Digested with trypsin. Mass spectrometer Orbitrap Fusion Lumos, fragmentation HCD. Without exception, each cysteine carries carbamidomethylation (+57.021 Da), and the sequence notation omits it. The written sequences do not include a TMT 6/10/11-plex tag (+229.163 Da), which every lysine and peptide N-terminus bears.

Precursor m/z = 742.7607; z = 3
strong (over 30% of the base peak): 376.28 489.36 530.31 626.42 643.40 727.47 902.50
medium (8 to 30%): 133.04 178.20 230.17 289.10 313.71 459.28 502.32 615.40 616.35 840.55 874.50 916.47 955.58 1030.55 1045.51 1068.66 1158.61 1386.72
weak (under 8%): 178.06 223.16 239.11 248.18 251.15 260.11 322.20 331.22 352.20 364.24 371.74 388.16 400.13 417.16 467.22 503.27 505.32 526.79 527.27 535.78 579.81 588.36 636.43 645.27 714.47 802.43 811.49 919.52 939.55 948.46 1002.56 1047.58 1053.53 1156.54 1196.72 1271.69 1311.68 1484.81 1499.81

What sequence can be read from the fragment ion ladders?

Precursor (3+) at m/z 742.7607: neutral mass 2225.260 Da.

y series read C-terminus first; origin at water plus a proton (19.018):
y1 376.28: +357.26 = K(+229.16)
y2 489.36: +113.08 = L/I
y3 626.42: +137.06 = H
y4 727.47: +101.05 = T
y5 840.55: +113.08 = L/I
y6 955.58: +115.03 = D
y7 1068.66: +113.08 = L/I
y8 1196.72: +128.06 = Q
y10 1484.81: +288.09 = possibly C(+57.02) + Q (order not shown)
Between the last y ion and the whole peptide (MH+): 741.46 = a gap of unknown composition

b series | from N-terminus | start H+ (1.007):
b1 331.22: +330.21 = T with the terminal +229.16
b2 459.28: +128.06 = Q
b3 530.31: +71.03 = A
b4 643.40: +113.09 = L/I
b6 902.50: +259.10 = possibly C(+57.02) + V, or M + Q (order not shown)
b7 1030.55: +128.05 = Q
b8 1158.61: +128.06 = Q
b9 1271.69: +113.08 = L/I
b10 1386.72: +115.03 = D
b11 1499.81: +113.09 = L/I

The complement of y 1484.81 lies 99.06 from b 643.40: V
The complement of y 1484.81 lies 160.04 from b 902.50: C(+57.02)

This spectrum was matched to TQAIVCQQLDLTHLK, which has a computed mass of 2225.261 Da. The masses do not tell L from I, so that choice is not read from the ladders.

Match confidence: 99%
Interpreted peaks: {"imm. C(cam)": 133.04, "internal HL-CO": 223.16, "tag ion": 230.17, "internal TH": 239.11, "internal HL": 251.15, "internal VC": 260.11, "internal CQ": 289.10, "y3++": 313.71, "b1+": 331.22, "internal LTH": 352.20, "y4++": 364.24, "y1+": 376.28, "internal VCQ": 388.16, "internal CQQ": 417.16, "b2+": 459.28, "internal DLTH": 467.22, "y2+": 489.36, "a3+": 502.32, "b3+": 530.31, "a4+": 615.40, "y3+": 626.42, "b4+": 643.40, "y4+": 727.47, "y5+": 840.55, "a6+": 874.50, "b6+": 902.50, "y6+": 955.58, "a7+": 1002.56, "b7+": 1030.55, "y7+": 1068.66, "b8+": 1158.61, "y8+": 1196.72, "b9+": 1271.69, "b10+": 1386.72, "y10+": 1484.81, "b11+": 1499.81}